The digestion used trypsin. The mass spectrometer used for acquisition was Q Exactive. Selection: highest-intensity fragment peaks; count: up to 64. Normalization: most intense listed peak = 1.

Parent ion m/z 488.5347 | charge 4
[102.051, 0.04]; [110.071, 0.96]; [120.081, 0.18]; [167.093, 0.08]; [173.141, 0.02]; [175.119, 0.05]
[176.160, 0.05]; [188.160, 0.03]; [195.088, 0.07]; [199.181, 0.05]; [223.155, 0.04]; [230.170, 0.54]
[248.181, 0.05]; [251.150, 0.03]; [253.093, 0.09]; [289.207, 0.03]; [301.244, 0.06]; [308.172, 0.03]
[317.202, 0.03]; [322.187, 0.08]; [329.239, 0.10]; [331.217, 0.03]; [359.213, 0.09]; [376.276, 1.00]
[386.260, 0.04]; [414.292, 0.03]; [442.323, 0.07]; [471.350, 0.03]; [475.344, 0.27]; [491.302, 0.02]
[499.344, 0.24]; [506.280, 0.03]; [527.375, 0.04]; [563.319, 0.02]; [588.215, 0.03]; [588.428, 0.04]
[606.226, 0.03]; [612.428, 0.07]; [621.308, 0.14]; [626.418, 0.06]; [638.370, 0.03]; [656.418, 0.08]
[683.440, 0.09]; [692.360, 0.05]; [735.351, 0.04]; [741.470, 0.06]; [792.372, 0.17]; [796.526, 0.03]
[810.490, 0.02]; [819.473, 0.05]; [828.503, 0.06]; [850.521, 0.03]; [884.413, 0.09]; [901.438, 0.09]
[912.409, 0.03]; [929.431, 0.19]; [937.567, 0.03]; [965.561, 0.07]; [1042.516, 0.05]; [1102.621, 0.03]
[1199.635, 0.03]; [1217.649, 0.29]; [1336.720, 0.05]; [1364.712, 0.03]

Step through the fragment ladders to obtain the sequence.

A neutral mass of 1950.110 Da follows from the precursor at m/z 488.5347 with charge 4+.

For the y series, read from the C-terminus and start from water plus a proton (19.018):
y1 376.276: +357.258 = K(+229.16)
y3 626.418: +250.142 = a gap (could be H + L/I, in either order)
y4 683.440: +57.022 = G
y5 796.526: +113.086 = L/I
Remaining mass between the last y ion and MH+: 1154.59 = an unassigned stretch

b series, read from the N-terminus, starting from a proton (1.007):
b1 359.213: +358.206 = E with the terminal +229.16
b2 506.280: +147.067 = F
b3 621.308: +115.028 = D
b4 735.351: +114.043 = N
b5 792.372: +57.021 = G
b6 929.431: +137.059 = H
b7 1042.516: +113.085 = L/I

Joining the ladders at b 1042.516 and y 796.526: 113.08 = L/I

The steps fix (tmt)-EFDNGHLLLG[250.142 Da]K(tmt), where a mass stands for residues that they leave open. L = Leu or Ile.

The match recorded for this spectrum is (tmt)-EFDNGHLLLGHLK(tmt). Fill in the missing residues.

250.142 = HL (calculated 250.143)
Peptide mass: 1950.109 Da (calculated).

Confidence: 0.99
Interpreted peaks:
m/z 110.071: immonium H
m/z 120.081: immonium F
m/z 167.093: internal GH-CO
m/z 195.088: internal GH
m/z 223.155: internal HL-CO
m/z 230.170: intact tag
m/z 251.150: internal HL
m/z 308.172: internal GHL
m/z 331.217: a1
m/z 359.213: b1
m/z 376.276: y1
m/z 471.350: y2-H2O
m/z 506.280: b2
m/z 621.308: b3
m/z 626.418: y3
m/z 683.440: y4
m/z 735.351: b4
m/z 792.372: b5
m/z 796.526: y5
m/z 901.438: a6
m/z 912.409: b6-NH3
m/z 929.431: b6
m/z 1042.516: b7